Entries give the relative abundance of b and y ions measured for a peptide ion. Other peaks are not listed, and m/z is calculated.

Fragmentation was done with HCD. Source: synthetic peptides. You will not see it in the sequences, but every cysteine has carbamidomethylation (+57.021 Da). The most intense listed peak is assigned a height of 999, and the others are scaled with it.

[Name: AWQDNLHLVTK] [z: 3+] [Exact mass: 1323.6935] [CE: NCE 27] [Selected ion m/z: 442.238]
Peak m/z|height|label
147.113|312|y1
248.160|595|y2
258.124|889|b2
299.190|59|y5 2+
347.229|268|y3
355.732|46|y6 2+
386.182|17|b3
412.753|183|y7 2+
433.201|15|b7 2+
460.313|356|y4
470.267|562|y8 2+
534.296|999|y9 2+
597.372|435|y5
627.336|269|y10 2+
710.456|106|y6
824.499|175|y7
939.526|195|y8
1067.584|33|y9

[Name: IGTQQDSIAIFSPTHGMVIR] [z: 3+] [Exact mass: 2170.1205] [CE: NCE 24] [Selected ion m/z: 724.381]
Peak m/z|height|label
171.113|125|b2
175.119|79|y1
272.160|162|b3
356.700|106|y6 2+
400.219|91|b4
455.750|320|y8 2+
499.266|250|y9 2+
528.278|76|b5
572.800|395|y10 2+
575.333|111|y5
629.342|145|y11 2+
643.305|107|b6
664.861|551|y12 2+
712.392|112|y6
721.403|143|y13 2+
764.919|442|y14 2+
822.432|777|y15 2+
886.462|999|y16 2+
910.493|572|y8
914.458|75|b9
942.470|157|b18 2+
950.491|258|y17 2+
997.525|233|y9
1001.015|109|y18 2+
1027.542|97|b10
1029.526|330|y19 2+
1144.593|236|y10
1257.677|73|y11

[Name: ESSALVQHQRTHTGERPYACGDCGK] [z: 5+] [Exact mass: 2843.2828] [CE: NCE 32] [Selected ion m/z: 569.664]
Peak m/z|height|label
147.113|29|y1
204.134|13|y2
217.082|128|b2
240.100|4|y4 2+
304.114|9|b3
364.165|62|y3
536.213|13|y5
570.244|999|y15 3+
622.277|14|y16 3+
664.964|24|y17 3+
685.285|6|y12 2+
710.650|72|y18 3+
735.809|36|y13 2+
753.336|92|y19 3+
786.359|71|y20 3+
824.054|39|y21 3+
847.733|7|y22 3+
1027.397|6|y9

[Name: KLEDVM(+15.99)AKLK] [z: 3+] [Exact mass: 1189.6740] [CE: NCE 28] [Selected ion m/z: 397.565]
Peak m/z|height|label
147.113|328|y1
194.650|9|y3 2+
230.168|48|y4 2+
242.186|178|b2
243.632|9|b4 2+
260.197|379|y2
303.686|202|y5 2+
353.220|345|y6 2+
366.683|36|b6 2+
371.229|189|b3
388.292|251|y3
410.733|104|y7 2+
459.329|999|y4
466.250|370|b8 2+
475.255|246|y8 2+
486.256|860|b4
522.792|81|b9 2+
531.797|523|y9 2+
585.324|614|b5
606.364|527|y5
705.433|107|y6
732.360|39|b6
803.397|115|b7
820.460|330|y7
931.492|50|b8
949.502|139|y8

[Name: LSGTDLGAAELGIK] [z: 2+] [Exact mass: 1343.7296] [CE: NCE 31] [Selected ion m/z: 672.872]
Peak m/z|height|label
147.113|208|y1
201.123|447|b2
258.145|58|b3
260.197|53|y2
317.218|184|y3
359.193|98|b4
430.302|182|y4
436.266|19|y9 2+
474.219|216|b5
587.304|72|b6
616.330|31|y13 2+
630.382|207|y6
644.325|30|b7
701.419|191|y7
758.441|999|y8
871.525|377|y9
986.552|247|y10
1087.599|60|y11
1144.621|205|y12
1231.653|139|y13

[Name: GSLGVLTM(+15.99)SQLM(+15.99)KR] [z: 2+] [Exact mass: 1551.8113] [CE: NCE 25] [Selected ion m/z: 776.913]
Peak m/z|height|label
175.119|164|y1
258.145|87|b3
303.214|135|y2
315.166|345|b4
414.235|356|b5
450.249|168|y3
513.757|89|y8 2+
527.319|158|b6
563.333|146|y4
570.299|658|y9 2+
619.833|182|y10 2+
648.344|702|y11 2+
691.392|101|y5
704.886|382|y12 2+
775.402|99|b8
778.424|401|y6
925.459|334|y7
990.492|78|b10
1026.507|773|y8
1103.577|79|b11
1139.591|999|y9
1238.660|98|y10
1295.681|109|y11
1378.707|92|b13

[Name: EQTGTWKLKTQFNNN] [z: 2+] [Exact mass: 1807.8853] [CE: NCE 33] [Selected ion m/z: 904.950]
Peak m/z|height|label
133.061|198|y1
247.104|492|y2
258.108|999|b2
359.156|231|b3
361.147|347|y3
508.215|276|y4
703.305|233|b6
725.875|208|y12 2+
865.416|735|y7
944.484|552|b8
978.500|354|y8
1072.579|350|b9
1106.595|511|y9
1173.626|340|b10
1292.675|228|y10
1301.685|266|b11

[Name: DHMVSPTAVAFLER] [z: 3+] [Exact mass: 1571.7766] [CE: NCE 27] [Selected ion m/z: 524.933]
Peak m/z|height|label
175.119|74|y1
253.093|61|b2
282.661|57|y4 2+
304.162|92|y2
318.179|44|y5 2+
367.713|63|y6 2+
384.134|60|b3
384.671|36|b7 2+
417.246|247|y3
420.189|130|b8 2+
469.724|130|b9 2+
483.202|112|b4
502.282|20|y9 2+
505.242|57|b10 2+
564.314|829|y4
570.234|194|b5
635.351|999|y5
734.420|252|y6
768.334|110|b7
805.457|159|y7
839.372|537|b8
906.504|26|y8
938.440|84|b9
1009.477|44|b10

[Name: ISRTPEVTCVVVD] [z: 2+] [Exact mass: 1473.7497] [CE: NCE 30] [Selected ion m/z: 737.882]
Peak m/z|height|label
134.045|51|y1
201.123|48|b2
233.113|540|y2
332.182|104|y3
357.224|43|b3
392.222|117|b7 2+
442.745|97|b8 2+
522.761|843|b9 2+
572.295|882|b10 2+
621.829|286|b11 2+
671.363|215|b12 2+
684.367|193|b6
783.436|446|b7
884.484|207|b8
1044.514|566|b9
1143.583|999|b10
1242.651|810|b11

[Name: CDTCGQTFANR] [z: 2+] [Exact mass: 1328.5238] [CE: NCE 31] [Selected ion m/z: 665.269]
Peak m/z|height|label
175.119|134|y1
276.065|451|b2
289.162|161|y2
360.199|323|y3
377.113|397|b3
507.267|291|y4
608.315|553|y5
736.374|254|y6
793.395|999|y7
953.426|638|y8
1054.474|561|y9
1169.500|110|y10